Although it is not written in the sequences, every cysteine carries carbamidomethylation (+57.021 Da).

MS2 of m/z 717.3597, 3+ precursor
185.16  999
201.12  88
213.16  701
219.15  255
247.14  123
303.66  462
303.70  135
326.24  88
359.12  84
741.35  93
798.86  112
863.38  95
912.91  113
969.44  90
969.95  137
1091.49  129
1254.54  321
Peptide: IVIVEDNIYSGREEEEQK, very likely, 90%
PTMs: none
Elemental formula: C92H148N24O35
Intensity explained: 60%
Backbone bonds with an ion: 6 of 17
Source protein: Anthranilate synthase component 1 (trpE, A0AAX1K1B5)
Position in protein: 138-155
Protein's organism: Streptococcus mutans
Measured neutral mass: 2149.057 Da
Residues the ladder does not order: I1-V2, N7-Y9, S10-K18
Fragment matches: 185.16 (a2), 213.16 (b2), 326.24 (b3), 359.12 (internal EDN), 741.35 (y12(2+)), 798.86 (y13(2+)), 863.38 (y14(2+)), 912.91 (y15(2+)), 1091.49 (y9)

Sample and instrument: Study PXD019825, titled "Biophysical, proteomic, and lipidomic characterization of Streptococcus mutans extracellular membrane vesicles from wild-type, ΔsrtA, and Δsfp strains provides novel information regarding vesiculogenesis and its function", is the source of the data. The sample analysed here came from Streptococcus mutans serotype C. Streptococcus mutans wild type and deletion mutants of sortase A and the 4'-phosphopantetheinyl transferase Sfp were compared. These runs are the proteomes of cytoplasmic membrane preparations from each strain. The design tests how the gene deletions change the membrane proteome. Recorded for this sample: material: cytoplasmic membrane; medium: Terleckyj defined medium; genotype: wild type. Protease used: trypsin. Acquired on Q Exactive HF.